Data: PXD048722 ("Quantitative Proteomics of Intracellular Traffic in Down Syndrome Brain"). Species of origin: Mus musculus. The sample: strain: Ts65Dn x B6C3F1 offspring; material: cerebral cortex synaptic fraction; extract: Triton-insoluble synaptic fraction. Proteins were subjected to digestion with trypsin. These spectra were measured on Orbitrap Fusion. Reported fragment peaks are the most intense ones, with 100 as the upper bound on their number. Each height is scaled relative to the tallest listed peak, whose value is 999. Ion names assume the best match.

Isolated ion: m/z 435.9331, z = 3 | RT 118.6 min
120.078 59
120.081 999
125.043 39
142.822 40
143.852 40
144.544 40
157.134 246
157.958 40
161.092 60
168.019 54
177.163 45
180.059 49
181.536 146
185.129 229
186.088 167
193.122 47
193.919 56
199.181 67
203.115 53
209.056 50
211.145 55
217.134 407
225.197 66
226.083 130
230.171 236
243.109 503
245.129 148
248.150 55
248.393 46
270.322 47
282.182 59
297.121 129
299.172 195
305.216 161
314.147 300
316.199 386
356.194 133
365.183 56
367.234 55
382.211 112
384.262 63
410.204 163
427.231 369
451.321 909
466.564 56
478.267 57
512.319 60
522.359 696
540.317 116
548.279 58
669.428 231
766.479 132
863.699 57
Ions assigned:
m/z 120.081: Imm-F
m/z 157.134: a2
m/z 185.129: b2
m/z 186.088: internal AN
m/z 211.145: internal IP
m/z 217.134: internal PF-CO
m/z 243.109: internal NQ
m/z 245.129: internal PF
m/z 299.172: b3
m/z 305.216: tag ion
m/z 314.147: internal ANQ
m/z 356.194: internal NQI
m/z 410.204: b4-NH3
m/z 427.231: b4
m/z 451.321: y1
m/z 512.319: a5
m/z 522.359: y2
m/z 540.317: b5
m/z 669.428: y3
m/z 766.479: y4
Possible identities:
- LANQIPFAK[TMTpro]: 99%
Precursor mass error: -0.2 ppm
Matched intensity: 71%
Backbone bonds with an ion: 7 of 8
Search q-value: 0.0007
Residues whose order the peaks leave open: L1-A2